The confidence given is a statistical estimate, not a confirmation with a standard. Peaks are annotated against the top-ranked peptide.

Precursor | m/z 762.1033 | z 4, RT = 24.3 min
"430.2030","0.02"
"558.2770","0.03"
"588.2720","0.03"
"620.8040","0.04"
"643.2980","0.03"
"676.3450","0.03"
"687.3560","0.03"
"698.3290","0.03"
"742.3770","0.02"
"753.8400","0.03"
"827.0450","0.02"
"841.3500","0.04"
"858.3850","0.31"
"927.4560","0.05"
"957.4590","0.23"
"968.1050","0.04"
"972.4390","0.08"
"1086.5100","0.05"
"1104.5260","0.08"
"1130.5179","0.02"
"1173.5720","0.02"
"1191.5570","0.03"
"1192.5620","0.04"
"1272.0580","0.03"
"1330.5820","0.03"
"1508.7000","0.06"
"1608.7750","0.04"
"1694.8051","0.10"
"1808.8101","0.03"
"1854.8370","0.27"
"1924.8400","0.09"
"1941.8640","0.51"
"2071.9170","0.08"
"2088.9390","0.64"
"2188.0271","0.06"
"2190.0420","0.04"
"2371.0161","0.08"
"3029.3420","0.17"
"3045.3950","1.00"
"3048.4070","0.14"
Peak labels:
y5	676.3450
y7	927.4560
y10++	620.8040
y12	1508.7000
y14	1694.8051
y15	1854.8370
y16	1941.8640
y17	2088.9390
y18	2188.0271
b4	558.2770
b7	858.3850
b8	957.4590
b9	1104.5260
b10	1191.5570
y16-NH3	1924.8400
y17-NH3	2071.9170
b7-NH3	841.3500
b9-H2O	1086.5100
p	3045.3950
b10 isotope	1192.5620
Peptide: SRWQEGNVFSC[Carbamidomethyl]SVMHEALHNHYTQK
ID confidence: high, 90%
Mods: carbamidomethylation on C11
Molecular formula: C131H193N41O40S2
Calculated monoisotopic mass: 3044.3770 Da
Precursor error: +2.3 ppm
Matched intensity: 80%
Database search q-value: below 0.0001
Protein: Immunoglobulin heavy constant gamma 4 (IGHG4, P01861)
Protein positions: 295-319
Neutral mass: 3044.384 Da
Residues the ladder does not order: S1-Q4, E5-N7, S12-V13, M14-H15, E16-L18, H19-N20, H21-K25

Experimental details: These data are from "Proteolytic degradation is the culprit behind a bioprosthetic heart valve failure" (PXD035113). The sample is from Homo sapiens. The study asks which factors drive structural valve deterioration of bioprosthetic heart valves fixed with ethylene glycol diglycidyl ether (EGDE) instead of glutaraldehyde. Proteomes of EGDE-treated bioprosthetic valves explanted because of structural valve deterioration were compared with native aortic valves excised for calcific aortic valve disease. Digestion enzyme: trypsin. MS/MS acquired on maXis.